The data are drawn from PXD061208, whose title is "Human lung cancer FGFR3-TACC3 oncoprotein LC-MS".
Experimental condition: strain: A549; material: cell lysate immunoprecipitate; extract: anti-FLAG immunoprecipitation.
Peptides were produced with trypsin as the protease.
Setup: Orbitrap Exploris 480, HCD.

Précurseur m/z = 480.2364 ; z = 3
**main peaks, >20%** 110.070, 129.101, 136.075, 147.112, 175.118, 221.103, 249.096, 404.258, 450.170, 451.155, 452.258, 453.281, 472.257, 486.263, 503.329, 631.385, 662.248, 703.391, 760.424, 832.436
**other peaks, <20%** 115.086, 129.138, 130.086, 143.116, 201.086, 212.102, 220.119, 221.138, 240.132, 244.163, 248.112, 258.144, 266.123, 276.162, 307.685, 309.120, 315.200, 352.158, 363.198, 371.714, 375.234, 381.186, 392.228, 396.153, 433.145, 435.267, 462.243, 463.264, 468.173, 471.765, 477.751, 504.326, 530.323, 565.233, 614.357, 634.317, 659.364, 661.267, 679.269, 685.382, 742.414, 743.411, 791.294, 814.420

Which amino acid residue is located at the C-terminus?
Lysine, written K.

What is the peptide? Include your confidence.
QHSDPNEQVTRK
ID confidence: 0.99

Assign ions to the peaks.
ion	m/z
Imm-H	110.070
y1-H2O	129.101
y1-NH3	130.086
y1	147.112
int. PN	212.102
b2-H2O	248.112
b2-NH3	249.096
b2	266.123
y5-NH3++	307.685
y6-H2O++	371.714
b7-NH3++	396.153
y3	404.258
b4-H2O	450.170
b4-NH3	451.155
y8-NH3++	477.751
y8++	486.263
y4	503.329
b5	565.233
y5-NH3	614.357
y5	631.385
b6-H2O	661.267
b6-NH3	662.248
b6	679.269
y6-H2O	742.414
y6	760.424
b7-NH3	791.294

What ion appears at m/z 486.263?
It is y8++ at m/z 486.263: the last 8 residues (PNEQVTRK), charge 2+.

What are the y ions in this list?
y1, y3, y4, y5, y6 and y8.

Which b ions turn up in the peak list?
b2, b5 and b6.

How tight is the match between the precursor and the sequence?
By calculation the m/z is 480.2393, which means an error of -6.0 ppm.